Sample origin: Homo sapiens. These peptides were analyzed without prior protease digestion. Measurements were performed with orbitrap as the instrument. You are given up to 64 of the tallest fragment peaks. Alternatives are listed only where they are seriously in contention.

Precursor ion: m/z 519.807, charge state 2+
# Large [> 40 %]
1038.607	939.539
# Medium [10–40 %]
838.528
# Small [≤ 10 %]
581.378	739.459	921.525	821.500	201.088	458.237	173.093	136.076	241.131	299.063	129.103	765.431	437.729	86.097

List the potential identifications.
AETRPPIRV
Confidence: 99%

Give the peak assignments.
86.097 -> Imm-L/I | 173.093 -> a2 | 201.088 -> b2 | 458.237 -> b4 | 581.378 -> y5 | 765.431 -> b7 | 821.500 -> y7-NH3 | 838.528 -> y7 | 921.525 -> b8 | 1038.607 -> prec